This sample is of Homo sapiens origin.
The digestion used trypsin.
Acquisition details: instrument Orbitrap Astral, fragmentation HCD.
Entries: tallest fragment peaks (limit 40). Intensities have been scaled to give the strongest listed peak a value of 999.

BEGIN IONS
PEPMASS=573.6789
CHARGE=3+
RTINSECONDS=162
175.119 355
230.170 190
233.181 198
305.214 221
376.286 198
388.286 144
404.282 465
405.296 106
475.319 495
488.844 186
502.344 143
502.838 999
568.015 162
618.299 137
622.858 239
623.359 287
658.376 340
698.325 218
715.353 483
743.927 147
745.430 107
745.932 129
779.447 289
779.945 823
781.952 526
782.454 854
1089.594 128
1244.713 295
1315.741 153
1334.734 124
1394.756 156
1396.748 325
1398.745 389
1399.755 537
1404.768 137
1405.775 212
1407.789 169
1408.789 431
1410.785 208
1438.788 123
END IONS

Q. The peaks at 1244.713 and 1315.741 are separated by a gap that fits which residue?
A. That is a gap of 71.028, so it matches alanine (A) (residue mass 71.037).

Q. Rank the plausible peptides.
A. (tmtpro)-VAPK(tmtpro)PPQMSR
Estimated confidence: almost certain, 99%

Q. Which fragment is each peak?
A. 175.119 y1 +R, 618.299 y5, 715.353 y6 +P, 1244.713 y8 +PK(tmtpro), 622.858 y8++, 1315.741 y9 +A, 658.376 y9++, 404.282 b1 +(tmtpro)-V, 475.319 b2 +A, 502.838 b4++ +PK(tmtpro), 698.325 y6-NH3, 376.286 a1, 305.214 tag ion, 623.359 y8++ M+1

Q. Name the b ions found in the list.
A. b1, b2 and b4.

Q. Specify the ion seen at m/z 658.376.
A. m/z 658.376 is identified as y9++, representing the last 9 residues (APKPPQMSR), charge 2+.